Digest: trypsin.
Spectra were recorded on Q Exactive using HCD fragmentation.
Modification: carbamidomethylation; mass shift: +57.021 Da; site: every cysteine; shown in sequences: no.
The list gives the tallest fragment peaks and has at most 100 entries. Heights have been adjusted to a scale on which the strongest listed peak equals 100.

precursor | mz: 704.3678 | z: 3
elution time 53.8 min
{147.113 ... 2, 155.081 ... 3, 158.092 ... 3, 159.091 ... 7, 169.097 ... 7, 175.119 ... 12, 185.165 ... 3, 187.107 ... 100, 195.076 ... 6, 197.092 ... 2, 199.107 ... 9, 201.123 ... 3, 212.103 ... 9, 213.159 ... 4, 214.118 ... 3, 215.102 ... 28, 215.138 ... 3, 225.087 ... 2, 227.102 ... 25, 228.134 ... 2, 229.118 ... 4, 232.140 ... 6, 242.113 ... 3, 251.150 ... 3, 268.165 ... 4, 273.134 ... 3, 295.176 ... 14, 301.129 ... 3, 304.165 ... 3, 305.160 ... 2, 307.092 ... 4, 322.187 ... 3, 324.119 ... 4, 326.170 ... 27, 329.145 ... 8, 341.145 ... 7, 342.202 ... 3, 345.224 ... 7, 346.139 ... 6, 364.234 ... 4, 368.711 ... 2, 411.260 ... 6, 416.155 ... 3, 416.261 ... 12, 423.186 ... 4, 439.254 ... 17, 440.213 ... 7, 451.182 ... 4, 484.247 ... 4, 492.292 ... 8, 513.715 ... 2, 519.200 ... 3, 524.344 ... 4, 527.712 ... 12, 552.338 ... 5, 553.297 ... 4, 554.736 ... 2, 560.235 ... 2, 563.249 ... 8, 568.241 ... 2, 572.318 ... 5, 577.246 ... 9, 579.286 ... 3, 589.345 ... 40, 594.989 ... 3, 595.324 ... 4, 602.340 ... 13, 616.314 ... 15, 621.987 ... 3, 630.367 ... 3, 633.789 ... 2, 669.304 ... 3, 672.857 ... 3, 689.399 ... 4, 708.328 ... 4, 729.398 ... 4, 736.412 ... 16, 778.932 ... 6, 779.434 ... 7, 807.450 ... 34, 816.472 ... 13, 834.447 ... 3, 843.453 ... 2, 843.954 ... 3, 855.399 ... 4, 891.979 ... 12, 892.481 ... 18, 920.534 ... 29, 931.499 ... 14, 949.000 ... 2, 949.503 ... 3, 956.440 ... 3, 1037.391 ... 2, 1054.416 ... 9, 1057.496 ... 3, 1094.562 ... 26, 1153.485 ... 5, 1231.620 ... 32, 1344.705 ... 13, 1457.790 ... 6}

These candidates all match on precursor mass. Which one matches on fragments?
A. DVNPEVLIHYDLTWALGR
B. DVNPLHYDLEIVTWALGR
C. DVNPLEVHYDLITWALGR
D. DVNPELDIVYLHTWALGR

DVNPEVLIHYDLTWALGR, choice A. Matched b and y ion counts: 20 for A, 10 for B, 13 for C and 11 for D.

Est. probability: 0.99
Fragment assignments:
187.107 → a(2)
1231.620 → y(10)
215.102 → b(2)
326.170 → PEV internal
1094.562 → y(9)
227.102 → PE internal
892.481 → y(15)++ M+1
439.254 → PEVL internal
616.314 → y(10)++
931.499 → y(8)
1344.705 → y(11)
602.340 → y(5)
816.472 → y(7)
175.119 → y(1)
416.261 → y(4)
891.979 → y(15)++
199.107 → PE-CO internal
212.103 → NP internal
329.145 → b(3)
159.091 → imm. W
440.213 → VNPE internal
345.224 → y(3)
779.434 → y(13)++ M+1
341.145 → NPE internal
1457.790 → y(12)
232.140 → y(2)
778.932 → y(13)++
552.338 → PEVLI internal
213.159 → VL internal
689.399 → PEVLIH internal
595.324 → y(15)+++ M+1
729.398 → y(12)++
229.118 → EV internal
364.234 → LIH internal
949.503 → y(16)++ M+1
201.123 → EV-CO internal
672.857 → y(11)++
251.150 → IH internal
301.129 → HY internal
214.118 → VN internal
215.138 → LT internal
594.989 → y(15)+++
273.134 → HY-CO internal
843.954 → y(14)++ M+1
416.155 → HYD internal
185.165 → VL-CO internal
158.092 → y(1)-NH3
342.202 → EVL internal
834.447 → y(14)-H2O++
843.453 → y(14)++
197.092 → b(2)-H2O
949.000 → y(16)++